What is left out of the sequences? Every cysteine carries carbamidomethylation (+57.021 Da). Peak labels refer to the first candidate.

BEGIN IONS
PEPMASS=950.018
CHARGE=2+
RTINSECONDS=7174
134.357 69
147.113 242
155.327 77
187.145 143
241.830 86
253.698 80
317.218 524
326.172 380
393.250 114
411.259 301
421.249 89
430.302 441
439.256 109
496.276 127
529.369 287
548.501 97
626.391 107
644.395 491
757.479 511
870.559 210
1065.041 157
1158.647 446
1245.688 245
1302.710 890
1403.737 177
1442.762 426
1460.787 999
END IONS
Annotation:
147.113 → y1 +K
317.218 → y3 +GL
430.302 → y4 +L
529.369 → y5 +V
644.395 → y6 +D
757.479 → y7 +L
870.559 → y8 +L
1158.647 → y10 +CQ
1245.688 → y11 +S
1302.710 → y12 +G
1403.737 → y13 +T
1460.787 → y14 +G
326.172 → b3 +(-17.03)-QIT
439.256 → b4 +I
496.276 → b5 +G
626.391 → y6-18
1442.762 → y14-18
421.249 → b4-18
411.259 → a4
Suggested sequence: (-17.03)-QITIGTGSCQLLDVLGLK
How sure: 99%
Calculated mass: 1898.0183 Da | Bonds covered: 13 of 17 | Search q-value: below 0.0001 | From protein: Uncharacterized protein (SMACR_08584, A0A8S8ZQI8) | Residues: 391-408 | Measured neutral mass: 1898.021 Da | Residues the ladder does not order: Q1-T3, C9-Q10, G16-L17

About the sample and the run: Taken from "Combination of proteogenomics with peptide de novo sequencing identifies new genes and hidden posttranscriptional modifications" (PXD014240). The sample under study is from Sordaria macrospora. Sample details: strain: R19027 (wild type); genotype: wild type; genome: PRJNA391581; material: mycelium; time: 7 days; medium: BMM liquid medium; method: trypsin digestion, pH 8. Proteolysis was carried out with trypsin.